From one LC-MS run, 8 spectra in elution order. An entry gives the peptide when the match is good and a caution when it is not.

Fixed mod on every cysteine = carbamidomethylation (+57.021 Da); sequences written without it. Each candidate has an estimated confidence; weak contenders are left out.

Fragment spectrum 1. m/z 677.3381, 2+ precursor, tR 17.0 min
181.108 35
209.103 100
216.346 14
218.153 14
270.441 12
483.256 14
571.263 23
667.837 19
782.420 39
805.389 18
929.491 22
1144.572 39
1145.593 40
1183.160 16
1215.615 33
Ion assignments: 218.153 y2 +AK | 782.420 y8 | 929.491 y9 +F | 1144.572 y11 +SQ | 1215.615 y12 +A | 209.103 b2 +HA | 571.263 b5 +SQF | 805.389 b7 +PH | 181.108 a2 | 667.837 precursor-H2O^2
Sequence: HASQFPHATSAAK isolated at M+1, 99%
Chemical formula: C59H89N19O18
Share of listed intensity explained: 78%
Bonds covered: 6 of 12
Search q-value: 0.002

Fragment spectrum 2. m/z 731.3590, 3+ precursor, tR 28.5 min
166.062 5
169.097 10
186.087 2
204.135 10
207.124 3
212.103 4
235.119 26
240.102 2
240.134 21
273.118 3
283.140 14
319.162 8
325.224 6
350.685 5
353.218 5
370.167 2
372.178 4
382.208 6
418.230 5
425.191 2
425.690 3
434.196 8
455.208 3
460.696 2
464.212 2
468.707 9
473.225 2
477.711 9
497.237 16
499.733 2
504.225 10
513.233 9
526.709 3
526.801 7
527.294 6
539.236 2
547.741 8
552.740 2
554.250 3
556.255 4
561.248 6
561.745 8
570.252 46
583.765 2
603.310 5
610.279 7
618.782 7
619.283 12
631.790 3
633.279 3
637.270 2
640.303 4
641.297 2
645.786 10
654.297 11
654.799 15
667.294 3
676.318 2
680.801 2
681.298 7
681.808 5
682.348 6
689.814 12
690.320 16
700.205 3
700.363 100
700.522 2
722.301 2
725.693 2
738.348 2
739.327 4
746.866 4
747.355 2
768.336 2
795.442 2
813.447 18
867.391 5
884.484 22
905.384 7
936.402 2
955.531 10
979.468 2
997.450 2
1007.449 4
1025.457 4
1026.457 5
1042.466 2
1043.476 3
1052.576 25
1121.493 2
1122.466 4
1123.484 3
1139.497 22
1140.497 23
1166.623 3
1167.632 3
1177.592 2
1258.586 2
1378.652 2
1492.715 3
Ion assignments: 204.135 y2 +GK | 319.162 y3 +D | 418.230 y4 +V | 603.310 y6 +GQ | 700.363 y7 +P | 350.685 y7^2 | 813.447 y8 +L | 884.484 y9 +A | 1052.576 y11 +PA | 1166.623 y12 +N | 235.119 b2 +PH | 372.178 b3 +H | 473.225 b4 +T | 610.279 b5 +H | 739.327 b6 +E | 370.167 b6^2 | 867.391 b7 +Q | 434.196 b7^2 | 477.711 b8^2 +S | 1025.457 b9 +A | 513.233 b9^2 | 1139.497 b10 +N | 570.252 b10^2 | 618.782 b11^2 +P | 654.297 b12^2 +A | 689.814 b13^2 +A | 682.348 y7-H2O | 795.442 y8-H2O | 425.191 b7-H2O^2 | 936.402 b8-H2O | 468.707 b8-H2O^2 | 1007.449 b9-H2O | 504.225 b9-H2O^2 | 1121.493 b10-H2O | 1122.466 b10-NH3 | 561.248 b10-H2O^2 | 561.745 b10-NH3^2 | 645.786 b12-NH3^2 | 681.298 b13-NH3^2 | 207.124 a2 | 169.097 int PA | 186.087 int AN | 212.103 int NP | 240.134 int PAA | 273.118 int SAN | 283.140 int ANP | 353.218 int PAAL | 382.208 int PGQV | 497.237 int PGQVD | 425.690 b7-H2O^2 isotope | 619.283 b11^2 isotope | 654.799 b12^2 isotope | 690.320 b13^2 isotope | 1026.457 b9 isotope | 1140.497 b10 isotope | 1167.632 y12 isotope
Sequence: PHHTHEQSANPAALPGQVDGK isolated at M+1, 99%
Chemical formula: C93H143N31O31
Share of listed intensity explained: 81%
Bonds covered: 17 of 20
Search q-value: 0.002

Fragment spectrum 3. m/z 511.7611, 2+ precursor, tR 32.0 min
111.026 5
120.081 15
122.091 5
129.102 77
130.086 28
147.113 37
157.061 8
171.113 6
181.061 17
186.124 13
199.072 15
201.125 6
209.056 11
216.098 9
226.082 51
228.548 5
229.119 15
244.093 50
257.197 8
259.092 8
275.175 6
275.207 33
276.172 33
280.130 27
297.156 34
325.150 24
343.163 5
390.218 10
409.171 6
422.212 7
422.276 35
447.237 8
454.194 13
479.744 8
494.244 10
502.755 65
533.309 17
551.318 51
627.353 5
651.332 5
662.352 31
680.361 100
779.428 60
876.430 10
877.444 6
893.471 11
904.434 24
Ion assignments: 147.113 y1 +K | 275.207 y2 +K | 422.276 y3 +F | 551.318 y4 +E | 680.361 y5 +E | 779.428 y6 +V | 390.218 y6^2 | 893.471 y7 +N | 447.237 y7^2 | 244.093 b2 +EN | 343.163 b3 +V | 129.102 y1-H2O | 130.086 y1-NH3 | 257.197 y2-H2O | 533.309 y4-H2O | 662.352 y5-H2O | 226.082 b2-H2O | 325.150 b3-H2O | 454.194 b4-H2O | 216.098 a2 | 502.755 precursor-H2O^2 | 201.125 int VE-CO | 229.119 int VE | 259.092 int EE | 276.172 int FK | 120.081 immonium F
Sequence: ENVEEFKK, 99%
Chemical formula: C45H71N11O16
Share of listed intensity explained: 77%
Bonds covered: 7 of 7
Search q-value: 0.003

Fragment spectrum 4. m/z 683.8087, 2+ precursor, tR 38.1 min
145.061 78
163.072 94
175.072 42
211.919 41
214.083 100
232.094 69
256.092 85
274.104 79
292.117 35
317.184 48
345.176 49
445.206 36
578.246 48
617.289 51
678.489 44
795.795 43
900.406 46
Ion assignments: 163.072 y2 +GS | 292.117 y3 +E | 578.246 y6 +QGT | 175.072 b2 +SS | 232.094 b3 +G | 345.176 b4 +L | 617.289 b7 +SAN | 145.061 y2-H2O | 274.104 y3-H2O | 214.083 b3-H2O | 900.406 b10-NH3 | 317.184 a4
Sequence: SSGLSANTAQGTEGS, 99%
Chemical formula: C52H87N17O26
Share of listed intensity explained: 75%
Bonds covered: 7 of 14
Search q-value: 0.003

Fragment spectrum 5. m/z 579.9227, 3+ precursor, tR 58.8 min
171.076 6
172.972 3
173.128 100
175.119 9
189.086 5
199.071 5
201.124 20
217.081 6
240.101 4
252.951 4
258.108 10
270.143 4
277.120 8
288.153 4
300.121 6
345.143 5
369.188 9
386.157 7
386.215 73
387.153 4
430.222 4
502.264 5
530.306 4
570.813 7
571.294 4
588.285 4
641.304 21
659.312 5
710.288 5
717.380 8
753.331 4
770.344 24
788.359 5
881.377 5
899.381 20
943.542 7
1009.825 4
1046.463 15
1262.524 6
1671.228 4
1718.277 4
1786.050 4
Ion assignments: 175.119 y1 +R | 386.215 y3 +PN | 659.312 y6 +ASD | 788.359 y7 +E | 899.381 y8 +E[-18.0106] | 1046.463 y9 +F | 1262.524 y11 +SE | 201.124 b2 +SL | 288.153 b3 +S | 369.188 y3-NH3 | 641.304 y6-H2O | 770.344 y7-H2O | 881.377 y8-H2O | 270.143 b3-H2O | 173.128 a2 | 171.076 int ST-H2O | 189.086 int ST | 199.071 int SE-H2O | 217.081 int SE | 277.120 int EF | 300.121 int SDP
Sequence: SLSSTSEFE[-18.0106]EASDPNR, 60%; alternatively SLSSTSEFEE[-18.0106]ASDPNR, 25%

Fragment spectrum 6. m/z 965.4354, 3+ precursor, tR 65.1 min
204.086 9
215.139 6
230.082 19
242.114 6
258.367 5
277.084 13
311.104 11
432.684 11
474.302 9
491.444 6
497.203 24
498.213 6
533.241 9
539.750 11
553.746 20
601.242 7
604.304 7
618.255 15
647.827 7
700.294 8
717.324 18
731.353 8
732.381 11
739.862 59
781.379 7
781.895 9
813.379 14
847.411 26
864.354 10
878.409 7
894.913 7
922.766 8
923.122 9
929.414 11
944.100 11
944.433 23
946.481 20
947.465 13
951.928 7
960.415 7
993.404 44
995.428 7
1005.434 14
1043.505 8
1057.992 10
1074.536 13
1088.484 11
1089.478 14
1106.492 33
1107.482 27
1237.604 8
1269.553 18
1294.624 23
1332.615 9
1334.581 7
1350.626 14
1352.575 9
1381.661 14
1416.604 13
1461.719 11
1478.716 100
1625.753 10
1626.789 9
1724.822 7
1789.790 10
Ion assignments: 474.302 y4 | 732.381 y6 +EE | 847.411 y7 +D | 946.481 y8 +V | 1074.536 y9 +Q | 1237.604 y10 +Y | 1294.624 y11 +G | 647.827 y11^2 | 1381.661 y12 +S | 1478.716 y13 +P | 739.862 y13^2 | 1625.753 y14 +M[+15.9949] | 813.379 y14^2 | 894.913 y15^2 +Y | 864.354 b8 | 993.404 b9 +E | 1106.492 b10 +I | 1269.553 b11 +Y | 1416.604 b12 +M[+15.9949] | 731.353 y13-NH3^2 | 781.379 y14-CH4SO^2 | 1724.822 y15-CH4SO | 1088.484 b10-H2O | 1089.478 b10-NH3 | 944.100 precursor-CH4SO^3 | 242.114 int PSG | 311.104 int YM[+15.9949] | 944.433 precursor-CH4SO^3 isotope
Sequence: TPSNMAVM[+31.9898]EIYM[+15.9949]PSGYQVDEEQAKK, 45%; alternatively TPSNM[+31.9898]AVMEIYM[+15.9949]PSGYQVDEEQAKK, 35%

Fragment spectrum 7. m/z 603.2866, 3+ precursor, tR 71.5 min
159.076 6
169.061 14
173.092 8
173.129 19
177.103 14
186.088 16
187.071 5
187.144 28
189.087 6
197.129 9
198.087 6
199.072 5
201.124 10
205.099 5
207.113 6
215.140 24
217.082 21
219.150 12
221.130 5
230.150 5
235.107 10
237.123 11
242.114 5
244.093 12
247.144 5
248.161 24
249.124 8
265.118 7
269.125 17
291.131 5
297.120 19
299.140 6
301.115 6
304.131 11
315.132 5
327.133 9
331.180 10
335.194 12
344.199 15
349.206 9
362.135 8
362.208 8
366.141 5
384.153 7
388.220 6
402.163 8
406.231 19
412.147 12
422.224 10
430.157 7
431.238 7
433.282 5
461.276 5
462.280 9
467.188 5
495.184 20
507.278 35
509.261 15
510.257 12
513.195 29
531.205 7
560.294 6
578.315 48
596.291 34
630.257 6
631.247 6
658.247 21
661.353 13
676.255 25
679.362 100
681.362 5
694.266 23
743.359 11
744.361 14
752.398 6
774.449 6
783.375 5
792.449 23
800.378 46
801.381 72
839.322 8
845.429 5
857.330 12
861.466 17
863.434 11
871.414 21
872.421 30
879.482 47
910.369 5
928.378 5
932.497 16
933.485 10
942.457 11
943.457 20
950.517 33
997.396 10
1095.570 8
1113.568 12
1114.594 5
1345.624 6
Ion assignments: 248.161 y2 +TK | 349.206 y3 +T | 406.231 y4 +G | 507.278 y5 +T | 578.315 y6 +A | 679.362 y7 +T | 792.449 y8 +L | 879.482 y9 +S | 950.517 y10 +A | 1113.568 y11 +Y | 187.071 b2 +EG | 244.093 b3 +G | 315.132 b4 +A | 430.157 b5 +D | 531.205 b6 +T | 694.266 b7 +Y | 857.330 b8 +Y | 928.378 b9 +A | 230.150 y2-H2O | 388.220 y4-H2O | 661.353 y7-H2O | 331.180 y7-H2O^2 | 861.466 y9-H2O | 431.238 y9-H2O^2 | 932.497 y10-H2O | 933.485 y10-NH3 | 1095.570 y11-H2O | 169.061 b2-H2O | 297.120 b4-H2O | 412.147 b5-H2O | 513.195 b6-H2O | 676.255 b7-H2O | 839.322 b8-H2O | 910.369 b9-H2O | 997.396 b10-H2O | 159.076 a2 | 402.163 a5 | 173.092 int TA | 173.129 int SL-CO | 186.088 int GGA | 187.144 int LT-CO | 189.087 int DT-CO | 197.129 int LT-H2O | 199.072 int DT-H2O | 201.124 int SL | 207.113 int YA-CO | 215.140 int LT | 217.082 int DT | 235.107 int YA | 237.123 int TY-CO | 265.118 int TY | 299.140 int YY-CO | 301.115 int GGAD | 327.133 int YY
Sequence: EGGADTYYASLTATGTTK isolated at M+1, 99%
Chemical formula: C77H119N19O31
Share of listed intensity explained: 60%
Bonds covered: 15 of 17
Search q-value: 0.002

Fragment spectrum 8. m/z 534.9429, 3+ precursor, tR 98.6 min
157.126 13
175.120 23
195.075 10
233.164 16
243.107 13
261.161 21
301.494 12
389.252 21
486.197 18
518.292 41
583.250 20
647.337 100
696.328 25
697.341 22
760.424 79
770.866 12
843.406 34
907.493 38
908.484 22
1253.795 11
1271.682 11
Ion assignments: 175.120 y1 +R | 389.252 y3 +IT | 518.292 y4 +E | 647.337 y5 +E | 760.424 y6 +L | 907.493 y7 +F | 243.107 b2 +NQ | 486.197 b4 +QD | 583.250 b5 +P | 696.328 b6 +L | 843.406 b7 +F | 233.164 int LF-CO | 261.161 int LF
Sequence: NQQDPLFLEEITR, 99%
Chemical formula: C70H111N19O24
Share of listed intensity explained: 80%
Bonds covered: 9 of 12
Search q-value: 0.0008

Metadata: Species listed for the study: Ramazzottius varieornatus and Hypsibius exemplaris. Sample conditions: material: storage cells; treatment: starved 48 h. Digestion was done with trypsin. Instrument: Orbitrap Exploris 480; fragmentation: HCD.